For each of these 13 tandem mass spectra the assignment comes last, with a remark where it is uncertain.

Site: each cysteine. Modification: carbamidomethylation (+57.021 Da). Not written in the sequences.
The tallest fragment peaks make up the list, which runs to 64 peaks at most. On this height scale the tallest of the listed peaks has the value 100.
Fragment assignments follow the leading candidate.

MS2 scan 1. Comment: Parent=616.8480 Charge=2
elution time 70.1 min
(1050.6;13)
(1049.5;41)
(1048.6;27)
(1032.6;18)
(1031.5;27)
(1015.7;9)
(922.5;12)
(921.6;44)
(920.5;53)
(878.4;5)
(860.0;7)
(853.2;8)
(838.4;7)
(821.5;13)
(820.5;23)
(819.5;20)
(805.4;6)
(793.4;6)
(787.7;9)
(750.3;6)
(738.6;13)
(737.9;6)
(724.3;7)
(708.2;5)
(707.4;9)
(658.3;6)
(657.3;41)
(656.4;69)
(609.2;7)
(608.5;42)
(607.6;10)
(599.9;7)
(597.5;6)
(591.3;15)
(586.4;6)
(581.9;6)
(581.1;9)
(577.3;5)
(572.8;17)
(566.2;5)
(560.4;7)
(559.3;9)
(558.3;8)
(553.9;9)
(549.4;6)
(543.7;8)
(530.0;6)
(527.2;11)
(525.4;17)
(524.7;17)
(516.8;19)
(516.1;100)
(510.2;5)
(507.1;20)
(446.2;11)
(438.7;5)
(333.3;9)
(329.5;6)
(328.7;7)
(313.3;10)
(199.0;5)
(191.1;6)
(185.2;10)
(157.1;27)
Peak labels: 656.4 -> y(6) | 920.5 -> y(8) | 1031.5 -> y(9)-NH3 | 157.1 -> a(2) | 1048.6 -> y(9) | 819.5 -> y(7) | 1032.6 -> y(9)-NH3 13C | 524.7 -> y(9)(2+) | 446.2 -> y(4) | 185.2 -> b(2) | 313.3 -> b(3) | 559.3 -> y(5) | 333.3 -> y(3) | 328.7 -> y(6)(2+) | 549.4 -> a(5) | 577.3 -> b(5)
Candidate: AIQTYPILGEK
Confidence: firm
Elemental formula: C57H93N13O17 | Mass error: +0.2 ppm | Cleavages seen: 7 of 10 | Termini: one end was not made by the enzyme

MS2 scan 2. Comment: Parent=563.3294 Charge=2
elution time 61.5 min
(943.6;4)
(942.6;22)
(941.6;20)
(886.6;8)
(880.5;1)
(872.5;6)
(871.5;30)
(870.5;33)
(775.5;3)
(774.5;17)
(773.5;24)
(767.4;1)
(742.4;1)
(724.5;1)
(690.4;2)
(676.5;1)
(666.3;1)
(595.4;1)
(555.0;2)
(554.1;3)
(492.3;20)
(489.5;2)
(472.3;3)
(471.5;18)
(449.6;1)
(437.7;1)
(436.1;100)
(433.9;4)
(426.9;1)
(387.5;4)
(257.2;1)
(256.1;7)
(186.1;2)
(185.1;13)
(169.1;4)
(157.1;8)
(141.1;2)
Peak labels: 436.1 -> y(8)(2+) | 870.5 -> y(8) | 773.5 -> y(7) | 941.6 -> y(9) | 471.5 -> y(9)(2+) | 185.1 -> b(2) | 157.1 -> a(2) | 256.1 -> b(3) | 387.5 -> y(7)(2+)
Candidate: AIAPPTSLVEK
Confidence: fair

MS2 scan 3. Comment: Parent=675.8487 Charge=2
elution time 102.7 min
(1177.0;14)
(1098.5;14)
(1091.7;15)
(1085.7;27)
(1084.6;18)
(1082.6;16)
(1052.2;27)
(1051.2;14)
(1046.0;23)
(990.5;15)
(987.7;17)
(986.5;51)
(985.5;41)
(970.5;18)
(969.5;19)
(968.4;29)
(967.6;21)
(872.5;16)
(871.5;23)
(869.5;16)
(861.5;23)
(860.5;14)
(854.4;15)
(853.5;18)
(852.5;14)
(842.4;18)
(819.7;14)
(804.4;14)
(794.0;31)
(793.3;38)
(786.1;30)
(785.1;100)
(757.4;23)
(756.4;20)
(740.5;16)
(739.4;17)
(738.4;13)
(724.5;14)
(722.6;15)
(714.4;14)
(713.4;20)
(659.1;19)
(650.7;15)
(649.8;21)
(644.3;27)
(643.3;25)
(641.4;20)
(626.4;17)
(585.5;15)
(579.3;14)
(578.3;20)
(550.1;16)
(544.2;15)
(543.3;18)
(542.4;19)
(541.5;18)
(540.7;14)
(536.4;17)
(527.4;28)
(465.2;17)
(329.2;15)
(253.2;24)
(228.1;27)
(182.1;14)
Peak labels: 985.5 -> b(9) | 968.4 -> b(9)-NH3 | 228.1 -> b(2) | 643.3 -> b(6) | 253.2 -> y(2) | 871.5 -> b(8) | 756.4 -> b(7) | 578.3 -> y(5)-NH3 | 542.4 -> b(5) | 969.5 -> b(9)-NH3 13C | 853.5 -> b(8)-H2O | 739.4 -> b(7)-NH3 | 872.5 -> b(8) 13C | 182.1 -> y(1) | 1098.5 -> b(10) | 738.4 -> b(7)-H2O
Candidate: QVLSNTLDNIAY
Confidence: firm
Elemental formula: C59H95N15O21 | Mass error: +0.1 ppm | Cleavages seen: 8 of 11 | Termini: one end was not made by the enzyme

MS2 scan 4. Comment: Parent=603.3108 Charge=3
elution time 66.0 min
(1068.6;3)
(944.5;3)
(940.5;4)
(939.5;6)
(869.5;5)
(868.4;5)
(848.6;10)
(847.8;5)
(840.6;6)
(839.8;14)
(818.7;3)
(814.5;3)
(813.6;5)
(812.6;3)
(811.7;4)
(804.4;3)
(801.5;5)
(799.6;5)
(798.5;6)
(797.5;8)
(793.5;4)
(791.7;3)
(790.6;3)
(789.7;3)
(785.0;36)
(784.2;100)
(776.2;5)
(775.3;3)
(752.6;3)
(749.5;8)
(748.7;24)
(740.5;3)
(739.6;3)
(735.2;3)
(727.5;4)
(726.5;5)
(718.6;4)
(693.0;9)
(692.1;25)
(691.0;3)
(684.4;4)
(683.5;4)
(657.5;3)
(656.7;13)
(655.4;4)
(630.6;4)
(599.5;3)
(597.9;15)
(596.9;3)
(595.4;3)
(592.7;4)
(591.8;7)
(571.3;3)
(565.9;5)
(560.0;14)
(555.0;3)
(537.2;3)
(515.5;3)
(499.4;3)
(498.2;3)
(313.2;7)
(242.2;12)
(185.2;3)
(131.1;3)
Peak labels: 784.2 -> y(15)(2+) | 692.1 -> y(13)(2+) | 748.7 -> y(14)(2+) | 560.0 -> y(16)-H2O(3+) or y(16)-NH3(3+) | 656.7 -> y(12)(2+) | 242.2 -> b(2) | 797.5 -> y(7) | 313.2 -> b(3) | 939.5 -> y(9) | 726.5 -> y(6) | 868.4 -> y(8) | 655.4 -> y(5) | 599.5 -> y(11)(2+) | 1068.6 -> y(10)
Candidate: LQALANEQ(+0.98)AAAAHELEK
Confidence: good
Runners-up: LQALAN(+0.98)EQAAAAHELEK [speculative]
Too few site-determining ions to place the modification firmly.
Elemental formula: C77H126N22O28 | Mass error: -0.3 ppm | Cleavages seen: 11 of 16

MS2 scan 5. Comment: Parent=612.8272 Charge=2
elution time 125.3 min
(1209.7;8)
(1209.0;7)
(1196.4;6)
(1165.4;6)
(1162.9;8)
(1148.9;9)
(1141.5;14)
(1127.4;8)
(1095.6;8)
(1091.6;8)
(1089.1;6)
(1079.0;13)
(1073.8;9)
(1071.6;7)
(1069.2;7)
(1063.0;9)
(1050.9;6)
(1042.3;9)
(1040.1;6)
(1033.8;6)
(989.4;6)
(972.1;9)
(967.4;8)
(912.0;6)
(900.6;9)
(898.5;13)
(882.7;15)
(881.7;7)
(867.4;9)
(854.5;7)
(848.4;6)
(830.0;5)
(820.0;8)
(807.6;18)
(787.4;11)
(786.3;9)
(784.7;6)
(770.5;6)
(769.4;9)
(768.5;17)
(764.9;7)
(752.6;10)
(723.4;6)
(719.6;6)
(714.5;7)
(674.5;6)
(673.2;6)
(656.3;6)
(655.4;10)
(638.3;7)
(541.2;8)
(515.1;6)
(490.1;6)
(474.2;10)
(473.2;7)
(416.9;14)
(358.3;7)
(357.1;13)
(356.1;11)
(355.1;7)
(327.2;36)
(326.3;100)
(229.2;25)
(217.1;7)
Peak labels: 326.3 -> y(3) | 229.2 -> y(2) or b(2) | 768.5 -> b(7)-H2O | 752.6 -> y(7) | 655.4 -> b(6)-H2O | 786.3 -> b(7) | 473.2 -> b(4) | 673.2 -> b(6)
Candidate: NNEDISIIPPL
Confidence: firm
Elemental formula: C54H89N13O19 | Mass error: +0.1 ppm | Cleavages seen: 4 of 10 | Termini: one end was not made by the enzyme

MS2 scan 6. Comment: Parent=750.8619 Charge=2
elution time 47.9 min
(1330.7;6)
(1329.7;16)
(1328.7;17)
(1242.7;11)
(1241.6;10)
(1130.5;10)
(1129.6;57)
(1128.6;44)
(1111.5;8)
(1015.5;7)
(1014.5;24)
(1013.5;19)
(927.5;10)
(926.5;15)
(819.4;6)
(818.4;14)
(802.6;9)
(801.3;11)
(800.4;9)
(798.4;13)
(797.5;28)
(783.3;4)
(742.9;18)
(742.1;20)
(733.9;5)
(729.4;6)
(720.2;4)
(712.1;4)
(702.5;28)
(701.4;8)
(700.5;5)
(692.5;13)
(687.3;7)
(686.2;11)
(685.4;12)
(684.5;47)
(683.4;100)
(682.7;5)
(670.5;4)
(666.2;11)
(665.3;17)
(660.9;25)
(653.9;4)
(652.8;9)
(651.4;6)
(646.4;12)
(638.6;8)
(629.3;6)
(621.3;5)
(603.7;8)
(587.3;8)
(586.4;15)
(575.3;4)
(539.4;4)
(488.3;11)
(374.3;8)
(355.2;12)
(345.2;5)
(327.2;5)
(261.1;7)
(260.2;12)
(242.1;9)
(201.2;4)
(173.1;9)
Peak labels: 683.4 -> y(6) | 684.5 -> y(6) 13C | 1128.6 -> y(10) | 797.5 -> y(7) | 742.1 -> prec-H2O(2+) | 1013.5 -> y(9) | 1328.7 -> y(12) | 1329.7 -> y(12) 13C | 926.5 -> y(8) | 586.4 -> y(5) | 818.4 -> b(8) | 798.4 -> y(7) 13C | 260.2 -> b(3) | 355.2 -> b(4)-H2O | 488.3 -> b(5) | 801.3 -> b(8)-NH3 | 927.5 -> y(8) 13C | 1241.6 -> y(11) | 173.1 -> b(2) | 242.1 -> b(3)-H2O | 800.4 -> b(8)-H2O | 374.3 -> y(3) | 1111.5 -> y(10)-NH3 | 587.3 -> y(5) 13C | 819.4 -> b(8) 13C | 700.5 -> y(13)(2+) | 345.2 -> a(4) | 621.3 -> y(11)(2+) | 575.3 -> b(6)
Candidate: TASIDSENPPDLNK
Confidence: firm
Elemental formula: C62H101N17O26 | Mass error: -0.7 ppm | Cleavages seen: 10 of 13 | Termini: one end was not made by the enzyme

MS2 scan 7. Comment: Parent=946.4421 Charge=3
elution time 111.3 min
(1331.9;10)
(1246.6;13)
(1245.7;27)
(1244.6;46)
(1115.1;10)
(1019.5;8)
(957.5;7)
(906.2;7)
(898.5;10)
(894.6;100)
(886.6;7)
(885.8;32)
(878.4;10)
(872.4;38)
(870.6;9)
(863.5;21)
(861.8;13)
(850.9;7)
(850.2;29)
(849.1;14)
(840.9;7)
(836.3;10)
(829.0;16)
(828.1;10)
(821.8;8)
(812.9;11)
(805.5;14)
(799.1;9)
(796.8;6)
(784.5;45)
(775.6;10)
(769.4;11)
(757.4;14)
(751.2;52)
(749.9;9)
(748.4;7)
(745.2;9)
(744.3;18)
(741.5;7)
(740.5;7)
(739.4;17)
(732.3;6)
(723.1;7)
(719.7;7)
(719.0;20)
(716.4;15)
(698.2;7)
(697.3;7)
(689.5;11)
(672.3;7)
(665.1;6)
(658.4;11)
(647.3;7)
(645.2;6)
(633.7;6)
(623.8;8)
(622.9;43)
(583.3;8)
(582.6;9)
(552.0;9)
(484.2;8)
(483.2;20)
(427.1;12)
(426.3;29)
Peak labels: 1244.6 -> y(12) | 784.5 -> y(8) | 622.9 -> y(12)(2+) | 872.4 -> b(9) | 426.3 -> y(4) | 1245.7 -> y(12) 13C | 483.2 -> y(5) | 739.4 -> b(8)-H2O | 757.4 -> b(8) | 689.5 -> b(13)(2+) | 1019.5 -> b(10) | 484.2 -> y(5) 13C | 740.5 -> b(8)-H2O 13C | 697.3 -> y(7)
Candidate: LASGEDALDFTQESEPSYISDVGPPGR
Confidence: good
Elemental formula: C122H185N31O47 | Mass error: +0.2 ppm | Cleavages seen: 9 of 26 | Termini: one end was not made by the enzyme

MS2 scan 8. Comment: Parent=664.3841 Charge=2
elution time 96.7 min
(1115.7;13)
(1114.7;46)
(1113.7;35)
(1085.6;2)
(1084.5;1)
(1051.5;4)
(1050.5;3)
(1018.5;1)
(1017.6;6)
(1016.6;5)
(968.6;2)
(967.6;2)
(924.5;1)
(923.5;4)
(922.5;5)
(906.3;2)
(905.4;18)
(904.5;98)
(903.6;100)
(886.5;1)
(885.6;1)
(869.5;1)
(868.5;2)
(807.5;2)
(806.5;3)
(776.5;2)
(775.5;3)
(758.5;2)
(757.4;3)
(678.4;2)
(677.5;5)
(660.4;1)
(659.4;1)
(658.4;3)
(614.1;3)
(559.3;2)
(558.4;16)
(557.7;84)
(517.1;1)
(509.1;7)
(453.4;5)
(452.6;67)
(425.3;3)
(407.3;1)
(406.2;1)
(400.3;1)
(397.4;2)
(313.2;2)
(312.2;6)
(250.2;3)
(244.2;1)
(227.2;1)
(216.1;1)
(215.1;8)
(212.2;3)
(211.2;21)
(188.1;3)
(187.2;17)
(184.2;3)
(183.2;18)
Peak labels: 903.6 -> y(8) | 557.7 -> y(10)(2+) | 452.6 -> y(8)(2+) | 1113.7 -> y(10) | 187.2 -> a(2) | 215.1 -> b(2) | 312.2 -> b(3) | 1016.6 -> y(9) | 677.5 -> y(6) | 614.1 -> y(11)(2+) | 806.5 -> y(7) | 425.3 -> b(4) | 678.4 -> y(6) 13C
Candidate: TLPLPEGFQVVK
Confidence: firm
Elemental formula: C63H102N14O17 | Mass error: -0.8 ppm | Cleavages seen: 6 of 11 | Termini: one end was not made by the enzyme

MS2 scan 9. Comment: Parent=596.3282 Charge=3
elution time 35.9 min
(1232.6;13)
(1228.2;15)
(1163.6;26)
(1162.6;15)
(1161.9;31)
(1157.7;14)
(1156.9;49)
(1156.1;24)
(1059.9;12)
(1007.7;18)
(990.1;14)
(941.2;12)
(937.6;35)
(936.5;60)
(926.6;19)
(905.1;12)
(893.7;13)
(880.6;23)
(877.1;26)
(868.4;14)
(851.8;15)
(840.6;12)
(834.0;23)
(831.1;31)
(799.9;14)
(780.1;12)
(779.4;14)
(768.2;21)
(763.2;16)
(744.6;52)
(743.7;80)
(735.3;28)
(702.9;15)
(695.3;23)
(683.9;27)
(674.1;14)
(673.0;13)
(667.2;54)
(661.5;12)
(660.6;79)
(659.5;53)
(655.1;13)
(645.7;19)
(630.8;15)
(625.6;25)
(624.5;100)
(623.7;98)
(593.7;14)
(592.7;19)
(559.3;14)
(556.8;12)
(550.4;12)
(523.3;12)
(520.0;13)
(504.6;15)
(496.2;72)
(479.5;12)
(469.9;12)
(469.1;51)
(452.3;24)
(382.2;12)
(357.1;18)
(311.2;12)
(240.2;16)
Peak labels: 623.7 -> y(13)(2+) or b(14)(2+) | 743.7 -> y(16)(2+) | 496.2 -> y(16)(3+) | 936.5 -> y(9) | 659.5 -> y(14)(2+) | 469.1 -> y(9)(2+) | 937.6 -> y(9) 13C | 452.3 -> b(5)-H2O | 695.3 -> y(15)(2+) | 1007.7 -> y(10) | 504.6 -> y(10)(2+) | 779.4 -> y(17)(2+) | 523.3 -> b(12)(2+) or b(6)-H2O
Candidate: ETAPAAPAAAPPAEKAPVK
Confidence: good
Elemental formula: C80H131N21O25 | Mass error: +0.2 ppm | Cleavages seen: 6 of 18 | Termini: one end was not made by the enzyme

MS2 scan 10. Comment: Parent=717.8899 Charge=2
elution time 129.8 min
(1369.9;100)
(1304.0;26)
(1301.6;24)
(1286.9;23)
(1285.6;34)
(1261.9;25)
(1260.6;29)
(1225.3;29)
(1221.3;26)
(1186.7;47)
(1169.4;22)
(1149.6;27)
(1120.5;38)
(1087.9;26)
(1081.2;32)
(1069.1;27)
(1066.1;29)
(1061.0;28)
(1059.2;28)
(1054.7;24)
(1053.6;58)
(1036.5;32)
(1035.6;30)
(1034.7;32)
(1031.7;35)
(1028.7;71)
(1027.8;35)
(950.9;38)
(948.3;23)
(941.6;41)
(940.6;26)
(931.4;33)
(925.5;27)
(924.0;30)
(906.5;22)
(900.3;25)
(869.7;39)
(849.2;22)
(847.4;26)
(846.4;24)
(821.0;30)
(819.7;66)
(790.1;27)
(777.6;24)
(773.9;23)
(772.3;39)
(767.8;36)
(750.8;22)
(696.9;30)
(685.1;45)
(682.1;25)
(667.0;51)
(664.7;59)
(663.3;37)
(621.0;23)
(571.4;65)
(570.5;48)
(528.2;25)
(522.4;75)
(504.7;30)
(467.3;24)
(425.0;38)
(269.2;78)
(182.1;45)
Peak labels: 269.2 -> y(2) | 1053.6 -> b(10) | 182.1 -> y(1) | 869.7 -> b(8) | 772.3 -> b(7) | 663.3 -> y(6) | 940.6 -> b(9) | 1054.7 -> b(10) 13C | 467.3 -> b(4)-H2O
Candidate: ELLESISPALLSY
Confidence: firm
Elemental formula: C66H107N13O22 | Mass error: -0.1 ppm | Cleavages seen: 6 of 12 | Termini: one end was not made by the enzyme

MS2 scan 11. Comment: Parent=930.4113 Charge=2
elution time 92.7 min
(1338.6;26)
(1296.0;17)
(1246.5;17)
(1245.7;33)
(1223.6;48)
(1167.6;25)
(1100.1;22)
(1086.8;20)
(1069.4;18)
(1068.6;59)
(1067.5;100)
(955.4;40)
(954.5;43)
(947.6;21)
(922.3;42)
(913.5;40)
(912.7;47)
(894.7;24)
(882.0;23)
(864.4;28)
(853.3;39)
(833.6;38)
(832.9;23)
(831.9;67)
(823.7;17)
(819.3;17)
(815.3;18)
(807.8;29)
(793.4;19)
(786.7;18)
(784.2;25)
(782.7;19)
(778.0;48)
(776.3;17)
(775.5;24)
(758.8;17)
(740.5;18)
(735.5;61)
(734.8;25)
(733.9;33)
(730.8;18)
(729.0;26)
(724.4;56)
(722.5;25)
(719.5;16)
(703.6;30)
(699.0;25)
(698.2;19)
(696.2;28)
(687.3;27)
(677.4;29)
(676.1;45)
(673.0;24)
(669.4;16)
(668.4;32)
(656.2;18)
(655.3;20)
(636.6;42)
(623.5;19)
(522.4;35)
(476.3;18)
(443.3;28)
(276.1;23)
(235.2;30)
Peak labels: 1067.5 -> y(9) | 1068.6 -> y(9) 13C | 724.4 -> y(6) | 778.0 -> y(14)(2+) | 1223.6 -> y(11) | 954.5 -> y(8) | 922.3 -> prec-NH3(2+) | 853.3 -> y(7) | 522.4 -> y(4) or b(5) | 235.2 -> b(2) | 1338.6 -> y(12) or b(13) | 775.5 -> b(8)-H2O | 276.1 -> y(2) | 793.4 -> b(8)
Candidate: AYASEDGVLTEAMMDTR
Confidence: firm
Elemental formula: C76H122N20O30S2 | Mass error: +0.2 ppm | Cleavages seen: 8 of 16 | Termini: one end was not made by the enzyme

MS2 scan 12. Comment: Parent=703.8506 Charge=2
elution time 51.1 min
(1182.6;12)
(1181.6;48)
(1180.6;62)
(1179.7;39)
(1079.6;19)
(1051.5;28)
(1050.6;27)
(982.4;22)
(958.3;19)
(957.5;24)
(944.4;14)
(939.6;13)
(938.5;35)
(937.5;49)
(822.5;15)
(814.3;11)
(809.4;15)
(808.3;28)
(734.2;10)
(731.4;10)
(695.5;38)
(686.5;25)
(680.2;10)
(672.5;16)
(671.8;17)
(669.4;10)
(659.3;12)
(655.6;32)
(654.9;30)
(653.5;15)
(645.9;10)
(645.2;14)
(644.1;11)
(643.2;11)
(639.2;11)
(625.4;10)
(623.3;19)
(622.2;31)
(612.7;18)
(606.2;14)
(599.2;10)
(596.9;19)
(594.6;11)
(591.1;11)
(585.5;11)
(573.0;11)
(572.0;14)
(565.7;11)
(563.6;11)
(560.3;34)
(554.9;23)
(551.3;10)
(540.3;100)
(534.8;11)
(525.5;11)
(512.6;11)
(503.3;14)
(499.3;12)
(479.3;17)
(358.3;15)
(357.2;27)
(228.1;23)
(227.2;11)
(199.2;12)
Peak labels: 937.5 -> y(8) | 1179.7 -> y(10) | 938.5 -> y(8) 13C | 622.2 -> y(5) | 808.3 -> y(7) | 1050.6 -> y(9) | 357.2 -> b(3) | 686.5 -> b(6) | 228.1 -> b(2) | 809.4 -> y(7) 13C | 669.4 -> b(6)-NH3 | 599.2 -> b(5)
Candidate: VQEIESVSTQMR
Confidence: firm
Elemental formula: C57H99N17O22S | Mass error: -0.3 ppm | Cleavages seen: 6 of 11 | Termini: one end was not made by the enzyme

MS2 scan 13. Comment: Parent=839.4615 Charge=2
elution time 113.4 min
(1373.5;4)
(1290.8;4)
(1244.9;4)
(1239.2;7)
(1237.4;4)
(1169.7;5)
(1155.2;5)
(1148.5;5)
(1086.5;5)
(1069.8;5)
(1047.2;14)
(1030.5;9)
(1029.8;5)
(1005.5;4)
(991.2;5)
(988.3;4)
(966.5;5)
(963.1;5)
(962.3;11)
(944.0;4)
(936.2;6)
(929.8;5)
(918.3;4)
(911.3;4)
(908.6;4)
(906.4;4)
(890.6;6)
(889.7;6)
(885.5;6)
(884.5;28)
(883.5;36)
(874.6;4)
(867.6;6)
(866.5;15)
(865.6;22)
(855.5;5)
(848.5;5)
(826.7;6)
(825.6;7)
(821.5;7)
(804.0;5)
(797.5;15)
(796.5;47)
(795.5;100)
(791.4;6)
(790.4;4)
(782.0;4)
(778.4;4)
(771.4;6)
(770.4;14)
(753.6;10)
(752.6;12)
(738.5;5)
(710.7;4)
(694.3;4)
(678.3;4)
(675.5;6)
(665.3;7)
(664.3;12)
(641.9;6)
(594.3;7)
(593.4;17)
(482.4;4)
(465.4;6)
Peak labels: 795.5 -> y(8) | 796.5 -> y(8) 13C | 883.5 -> b(9) | 865.6 -> b(9)-H2O | 770.4 -> b(8) | 771.4 -> b(8) 13C | 1148.5 -> b(12) | 778.4 -> y(8)-NH3 | 908.6 -> y(9) | 1290.8 -> y(13)-NH3
Candidate: LAEGTGLQIPPAAQQAL
Confidence: good
Elemental formula: C74H124N20O24 | Mass error: -0.8 ppm | Cleavages seen: 3 of 16 | Termini: one end was not made by the enzyme

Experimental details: Derived from Homo sapiens. The sample: strain: HEK293 Flp-In T-REx; material: centrosome-nucleus complexes; extract: streptavidin pull-down (BioID). The protease here was trypsin. The fragmentation method was CID, and the measurements were made on Orbitrap Fusion. Expect fragment mass errors of up to 0.5 m/z.